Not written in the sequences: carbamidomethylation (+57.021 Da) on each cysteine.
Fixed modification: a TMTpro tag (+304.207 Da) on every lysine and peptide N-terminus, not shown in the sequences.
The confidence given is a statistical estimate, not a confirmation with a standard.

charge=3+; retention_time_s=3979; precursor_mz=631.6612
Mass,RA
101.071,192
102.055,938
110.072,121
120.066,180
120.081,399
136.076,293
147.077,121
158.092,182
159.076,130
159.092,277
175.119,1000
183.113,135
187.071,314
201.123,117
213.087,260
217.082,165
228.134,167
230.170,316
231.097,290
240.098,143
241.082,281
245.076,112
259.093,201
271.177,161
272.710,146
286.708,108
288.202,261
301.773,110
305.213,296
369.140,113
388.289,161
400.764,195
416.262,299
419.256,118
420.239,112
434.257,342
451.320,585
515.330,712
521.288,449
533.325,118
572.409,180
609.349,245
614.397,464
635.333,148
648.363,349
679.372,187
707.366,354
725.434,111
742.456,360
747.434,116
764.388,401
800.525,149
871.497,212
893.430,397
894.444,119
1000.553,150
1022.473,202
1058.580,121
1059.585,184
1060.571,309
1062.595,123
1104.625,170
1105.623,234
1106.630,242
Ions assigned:
mz,ion
175.119,y1+
288.202,y2+
416.262,y3+
515.330,y4+
614.397,y5+
742.456,y6+
871.497,y7+
434.257,b1+
521.288,b2+
707.366,b3+
764.388,b4+
893.430,b5+
1022.473,b6+
158.092,y1-NH3+
271.177,y2-NH3+
725.434,y6-NH3+
679.372,a3+
159.076,int. GE-CO
187.071,int. GE
228.134,int. QV
231.097,int. EE-CO
241.082,int. EE-H2O
259.093,int. EE
101.071,imm(Q)
102.055,imm(E)
159.092,imm(W)
305.213,cleaved tag
Assignment: ESWGEEEQVVQLR
Estimated probability: 0.99
Other candidates: none close
Mods: only the fixed ones
Formula: C76[13C]7H130N20[15N]2O28
Bond coverage: 12 of 12
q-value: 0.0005
Stretches of unproven order: none

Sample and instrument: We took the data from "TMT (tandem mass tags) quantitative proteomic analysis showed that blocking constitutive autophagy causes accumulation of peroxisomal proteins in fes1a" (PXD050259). Species of origin: Arabidopsis thaliana. Experimental condition: material: seedlings; medium: MS solid medium. Protein cleavage by trypsin. MS2 spectra: HCD, acquired on Q Exactive HF.